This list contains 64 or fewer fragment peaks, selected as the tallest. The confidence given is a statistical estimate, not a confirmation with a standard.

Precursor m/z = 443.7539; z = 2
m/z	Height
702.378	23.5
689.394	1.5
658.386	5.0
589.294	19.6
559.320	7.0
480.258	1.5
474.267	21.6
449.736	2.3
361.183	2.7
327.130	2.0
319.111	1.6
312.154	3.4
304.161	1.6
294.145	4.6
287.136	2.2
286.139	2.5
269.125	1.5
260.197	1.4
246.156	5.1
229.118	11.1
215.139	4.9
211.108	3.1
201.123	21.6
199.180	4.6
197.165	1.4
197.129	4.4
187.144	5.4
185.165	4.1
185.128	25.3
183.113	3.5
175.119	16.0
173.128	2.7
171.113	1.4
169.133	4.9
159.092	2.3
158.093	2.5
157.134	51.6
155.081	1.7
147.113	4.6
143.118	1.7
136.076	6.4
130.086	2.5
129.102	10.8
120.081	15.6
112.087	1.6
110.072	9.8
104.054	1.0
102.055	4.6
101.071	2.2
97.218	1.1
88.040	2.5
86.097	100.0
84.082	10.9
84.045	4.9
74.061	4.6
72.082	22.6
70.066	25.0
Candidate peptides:
* ALLDGIER | 0.99
Mods: none; Bonds covered: 5 of 7; From protein: M20 (Carboxypeptidase Ss1) subfamily protein (MXAN_5097, Q1D272); Species: Myxococcus xanthus; Order not shown by the fragments: A1-L2, G5-I6
Ions assigned: 175.119 [y1], 304.161 [y2], 474.267 [y4], 589.294 [y5], 702.378 [y6], 185.128 [b2], 158.093 [y1-NH3], 287.136 [y2-NH3], 157.134 [a2], 143.118 [internal GI-CO], 171.113 [internal GI], 201.123 [internal LD-CO], 229.118 [internal LD], 286.139 [internal LDG], 84.045 [immonium E-H2O], 86.097 [immonium L/I], 88.040 [immonium D], 102.055 [immonium E], 112.087 [immonium R-NH3]

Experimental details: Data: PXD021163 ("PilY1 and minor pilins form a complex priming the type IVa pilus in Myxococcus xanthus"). Organism: Myxococcus xanthus DK 1622. Proteins were cut into peptides with trypsin. The measurements were made on Q Exactive.